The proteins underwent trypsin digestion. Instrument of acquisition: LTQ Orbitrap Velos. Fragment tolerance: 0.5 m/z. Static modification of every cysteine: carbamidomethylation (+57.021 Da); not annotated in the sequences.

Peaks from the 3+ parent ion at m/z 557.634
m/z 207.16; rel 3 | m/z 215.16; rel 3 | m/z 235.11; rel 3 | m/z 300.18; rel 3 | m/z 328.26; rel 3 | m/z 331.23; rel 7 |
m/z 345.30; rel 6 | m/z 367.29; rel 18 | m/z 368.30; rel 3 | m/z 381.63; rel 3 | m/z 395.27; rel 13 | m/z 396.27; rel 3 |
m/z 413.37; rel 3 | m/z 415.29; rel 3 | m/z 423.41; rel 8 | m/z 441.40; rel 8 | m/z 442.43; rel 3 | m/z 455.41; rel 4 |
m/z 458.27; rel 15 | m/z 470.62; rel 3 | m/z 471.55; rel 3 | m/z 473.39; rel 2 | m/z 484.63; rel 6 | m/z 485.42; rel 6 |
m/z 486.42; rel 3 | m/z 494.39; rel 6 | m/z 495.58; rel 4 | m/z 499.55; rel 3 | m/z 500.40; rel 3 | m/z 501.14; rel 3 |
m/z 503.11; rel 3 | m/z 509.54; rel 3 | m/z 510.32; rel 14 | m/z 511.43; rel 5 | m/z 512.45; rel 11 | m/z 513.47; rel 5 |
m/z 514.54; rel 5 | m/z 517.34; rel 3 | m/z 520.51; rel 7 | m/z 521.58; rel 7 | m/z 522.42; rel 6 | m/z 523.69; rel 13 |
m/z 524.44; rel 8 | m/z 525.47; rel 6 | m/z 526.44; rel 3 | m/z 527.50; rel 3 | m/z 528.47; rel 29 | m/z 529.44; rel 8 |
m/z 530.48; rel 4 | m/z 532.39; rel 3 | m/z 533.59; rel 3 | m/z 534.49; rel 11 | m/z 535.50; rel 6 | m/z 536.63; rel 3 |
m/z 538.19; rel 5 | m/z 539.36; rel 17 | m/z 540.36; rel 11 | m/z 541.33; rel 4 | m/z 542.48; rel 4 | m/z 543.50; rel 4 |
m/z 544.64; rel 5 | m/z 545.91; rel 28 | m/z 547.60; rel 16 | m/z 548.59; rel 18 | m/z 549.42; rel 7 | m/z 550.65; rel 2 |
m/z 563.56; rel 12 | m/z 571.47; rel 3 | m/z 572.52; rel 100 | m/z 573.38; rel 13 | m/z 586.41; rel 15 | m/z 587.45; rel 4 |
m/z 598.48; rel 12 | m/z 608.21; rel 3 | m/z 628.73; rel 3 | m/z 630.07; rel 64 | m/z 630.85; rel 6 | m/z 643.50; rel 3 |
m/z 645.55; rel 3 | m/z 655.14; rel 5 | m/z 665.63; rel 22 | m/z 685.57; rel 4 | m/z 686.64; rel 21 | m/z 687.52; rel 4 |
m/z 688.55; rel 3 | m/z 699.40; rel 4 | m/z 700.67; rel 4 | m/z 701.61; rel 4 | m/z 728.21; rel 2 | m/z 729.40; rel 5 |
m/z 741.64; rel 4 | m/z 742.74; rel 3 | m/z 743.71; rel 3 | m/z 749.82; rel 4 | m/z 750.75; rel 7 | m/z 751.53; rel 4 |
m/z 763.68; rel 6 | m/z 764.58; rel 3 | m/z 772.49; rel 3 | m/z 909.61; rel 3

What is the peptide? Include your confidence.
EGLIDPHHSVQIGIR (prob. 99%)

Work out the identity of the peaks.
y10++	572.52
y11++	630.07
b5+	528.47
y12++	686.64
y4+	458.27
y5+	586.41
b5-H2O+	510.32
y9++	523.69
b4-H2O+	395.27
b11-H2O++	598.48
y10-H2O++	563.56
b10-H2O++	534.49
b5+ 13C	529.44
y3+	345.30
b5-H2O+ 13C	511.43
y5+ 13C	587.45
b4-H2O+ 13C	396.27
b3+	300.18
y7+	772.49
y8+	909.61
b4+	413.37

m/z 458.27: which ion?
m/z 458.27 is labelled y4+, which refers to the last 4 residues (IGIR), charge 1+.

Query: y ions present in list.
y3, y4, y5, y7, y8, y9, y10, y11 and y12.

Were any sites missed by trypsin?
There are none.